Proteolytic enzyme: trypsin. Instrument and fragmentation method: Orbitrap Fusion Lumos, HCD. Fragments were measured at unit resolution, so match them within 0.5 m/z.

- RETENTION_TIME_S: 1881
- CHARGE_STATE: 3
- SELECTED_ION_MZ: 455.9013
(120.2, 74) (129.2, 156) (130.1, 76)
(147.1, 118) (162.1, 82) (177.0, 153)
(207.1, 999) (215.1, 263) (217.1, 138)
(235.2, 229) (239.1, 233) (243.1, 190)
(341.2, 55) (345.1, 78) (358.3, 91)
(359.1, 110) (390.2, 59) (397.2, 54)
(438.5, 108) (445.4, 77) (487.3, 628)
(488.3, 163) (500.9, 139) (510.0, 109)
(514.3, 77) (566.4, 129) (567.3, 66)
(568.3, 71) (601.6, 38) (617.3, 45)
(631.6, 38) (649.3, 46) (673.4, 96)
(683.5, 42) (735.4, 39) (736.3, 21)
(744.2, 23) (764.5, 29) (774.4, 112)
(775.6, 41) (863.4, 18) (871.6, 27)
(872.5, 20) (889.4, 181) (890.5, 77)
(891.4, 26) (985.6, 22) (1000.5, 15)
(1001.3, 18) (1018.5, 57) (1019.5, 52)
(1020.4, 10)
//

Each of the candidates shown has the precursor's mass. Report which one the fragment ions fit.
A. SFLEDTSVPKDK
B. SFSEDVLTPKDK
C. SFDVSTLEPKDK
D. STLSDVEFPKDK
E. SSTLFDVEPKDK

A, sequence SFLEDTSVPKDK.

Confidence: confident
Fragment annotation:
- 120.2: imm F
- 129.2: y1-H2O
- 147.1: y1
- 207.1: a2
- 217.1: b2-H2O
- 235.2: b2
- 239.1: b4^2
- 390.2: y3
- 445.4: y8^2
- 487.3: y4
- 488.3: y4 M+1
- 500.9: y9-H2O^2
- 510.0: y9^2
- 566.4: y10^2
- 568.3: y5-H2O
- 673.4: y6
- 774.4: y7
- 889.4: y8
- 890.5: y8 M+1
- 1018.5: y9